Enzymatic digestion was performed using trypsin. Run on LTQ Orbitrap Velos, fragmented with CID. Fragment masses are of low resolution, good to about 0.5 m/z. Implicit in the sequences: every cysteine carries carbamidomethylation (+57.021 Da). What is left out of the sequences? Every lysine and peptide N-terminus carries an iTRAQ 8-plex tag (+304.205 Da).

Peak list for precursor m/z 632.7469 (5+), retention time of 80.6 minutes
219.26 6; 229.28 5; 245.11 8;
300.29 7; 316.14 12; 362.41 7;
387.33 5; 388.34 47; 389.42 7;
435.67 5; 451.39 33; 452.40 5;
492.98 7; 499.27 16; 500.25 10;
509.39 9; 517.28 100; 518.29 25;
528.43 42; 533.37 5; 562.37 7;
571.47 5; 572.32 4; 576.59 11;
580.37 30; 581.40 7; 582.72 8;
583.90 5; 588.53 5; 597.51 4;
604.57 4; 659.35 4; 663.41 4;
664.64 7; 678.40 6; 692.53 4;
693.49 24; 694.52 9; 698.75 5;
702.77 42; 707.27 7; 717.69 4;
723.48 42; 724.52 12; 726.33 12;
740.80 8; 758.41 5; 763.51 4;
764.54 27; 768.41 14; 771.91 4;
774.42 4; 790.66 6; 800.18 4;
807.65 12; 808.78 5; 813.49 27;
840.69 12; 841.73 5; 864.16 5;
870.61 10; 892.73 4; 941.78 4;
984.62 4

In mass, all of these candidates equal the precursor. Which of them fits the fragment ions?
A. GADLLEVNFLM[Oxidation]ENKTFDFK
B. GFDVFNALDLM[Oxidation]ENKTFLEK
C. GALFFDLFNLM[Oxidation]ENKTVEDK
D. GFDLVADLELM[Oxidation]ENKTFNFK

Option B.

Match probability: 0.99
Identified fragments:
ion	m/z
y1	451.39
y2	580.37
y3	693.49
y4	840.69
y12+++	702.77
y13+++	726.33
y15+++	813.49
b2	509.39
b4	723.48
b5	870.61
b6	984.62
b7++	528.43
y2-H2O	562.37
y1 isotope	452.40
y2 isotope	581.40
y3 isotope	694.52
b4 isotope	724.52
y4 isotope	841.73